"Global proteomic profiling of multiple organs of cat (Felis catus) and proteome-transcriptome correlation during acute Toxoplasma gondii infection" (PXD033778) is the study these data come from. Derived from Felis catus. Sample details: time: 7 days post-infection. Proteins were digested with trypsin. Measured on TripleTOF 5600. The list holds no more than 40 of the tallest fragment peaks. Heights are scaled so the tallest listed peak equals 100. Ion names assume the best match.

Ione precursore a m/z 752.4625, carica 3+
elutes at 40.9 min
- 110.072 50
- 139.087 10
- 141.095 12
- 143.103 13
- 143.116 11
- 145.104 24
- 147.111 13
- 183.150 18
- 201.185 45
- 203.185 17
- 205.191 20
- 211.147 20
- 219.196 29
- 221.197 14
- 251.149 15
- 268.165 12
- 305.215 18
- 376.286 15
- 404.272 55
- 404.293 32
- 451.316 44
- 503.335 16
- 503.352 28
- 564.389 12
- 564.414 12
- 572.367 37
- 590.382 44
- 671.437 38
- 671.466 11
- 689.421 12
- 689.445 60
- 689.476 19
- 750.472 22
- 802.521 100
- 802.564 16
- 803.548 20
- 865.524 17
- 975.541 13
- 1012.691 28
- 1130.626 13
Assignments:
- y(1) +K[+304.2054], 451.316
- y(3) +WL, 750.472
- y(4) +D, 865.524
- y(6) +HQ, 1130.626
- b(2) +[+304.2054]-VV, 503.352
- b(3) +S, 590.382
- b(4) +V, 689.445
- b(5) +L, 802.521
- b(7) +PI, 1012.691
- y(5)-H2O, 975.541
- b(3)-H2O, 572.367
- b(4)-H2O, 671.437
- a(1), 376.286
- int. LH, 251.149
- imm(H), 110.072
- tag ion, 305.215
Hits:
1. [+304.2054]-VVSVLPILHQDWLK[+304.2054] | 99%
Calculated mass: 2254.3663 Da | Mass error: -0.3 ppm | Intensity explained: 54% | Measured neutral mass: 2254.366 Da | Residues the ladder does not order: V1-V2, P6-I7, H9-Q10, W12-L13